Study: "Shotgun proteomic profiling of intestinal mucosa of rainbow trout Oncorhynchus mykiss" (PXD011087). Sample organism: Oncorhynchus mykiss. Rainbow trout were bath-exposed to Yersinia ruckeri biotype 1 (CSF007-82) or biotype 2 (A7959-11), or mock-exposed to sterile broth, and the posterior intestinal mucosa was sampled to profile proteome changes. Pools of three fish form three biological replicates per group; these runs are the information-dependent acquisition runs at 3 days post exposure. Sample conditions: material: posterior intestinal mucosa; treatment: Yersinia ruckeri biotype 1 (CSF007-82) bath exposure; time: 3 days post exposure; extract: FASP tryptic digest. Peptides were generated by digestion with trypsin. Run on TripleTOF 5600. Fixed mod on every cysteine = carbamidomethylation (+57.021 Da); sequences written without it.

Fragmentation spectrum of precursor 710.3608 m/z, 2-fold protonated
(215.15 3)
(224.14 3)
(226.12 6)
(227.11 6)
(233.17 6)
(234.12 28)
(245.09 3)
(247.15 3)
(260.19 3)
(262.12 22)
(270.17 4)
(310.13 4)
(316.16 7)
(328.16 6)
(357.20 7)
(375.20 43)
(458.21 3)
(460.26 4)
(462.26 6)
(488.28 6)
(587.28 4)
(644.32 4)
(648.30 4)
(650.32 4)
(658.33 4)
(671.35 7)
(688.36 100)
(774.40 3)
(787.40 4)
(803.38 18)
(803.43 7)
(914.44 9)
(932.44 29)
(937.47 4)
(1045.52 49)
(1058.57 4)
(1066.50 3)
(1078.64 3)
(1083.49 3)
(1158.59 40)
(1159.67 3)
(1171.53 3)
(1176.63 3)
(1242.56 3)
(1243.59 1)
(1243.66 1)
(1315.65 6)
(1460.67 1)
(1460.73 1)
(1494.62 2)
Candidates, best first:
1) NFLLEDPETVSR (confidence 0.99)
Mods: none
Molecular formula: C62H98N16O22
Calculated mass: 1418.7042 Da
Backbone bonds with an ion: 7 of 11
Interpreted peaks:
(215.15 3) = n/a
(224.14 3) = n/a
(226.12 6) = n/a
(227.11 6) = n/a
(233.17 6) = n/a
(234.12 28) = a2
(245.09 3) = b2-NH3
(247.15 3) = n/a
(260.19 3) = n/a
(262.12 22) = b2
(270.17 4) = n/a
(310.13 4) = n/a
(316.16 7) = n/a
(328.16 6) = n/a
(357.20 7) = b3-H2O
(375.20 43) = b3
(458.21 3) = y8-NH3++
(460.26 4) = n/a
(462.26 6) = y4
(488.28 6) = b4
(587.28 4) = n/a
(644.32 4) = n/a
(648.30 4) = n/a
(650.32 4) = n/a
(658.33 4) = n/a
(671.35 7) = y6-NH3
(688.36 100) = y6
(774.40 3) = n/a
(787.40 4) = n/a
(803.38 18) = y7
(803.43 7) = n/a
(914.44 9) = n/a
(932.44 29) = y8
(937.47 4) = n/a
(1045.52 49) = y9
(1058.57 4) = n/a
(1066.50 3) = n/a
(1078.64 3) = n/a
(1083.49 3) = n/a
(1158.59 40) = b10
(1159.67 3) = n/a
(1171.53 3) = n/a
(1176.63 3) = n/a
(1242.56 3) = n/a
(1243.59 1) = n/a
(1243.66 1) = n/a
(1315.65 6) = n/a
(1460.67 1) = n/a
(1460.73 1) = n/a
(1494.62 2) = n/a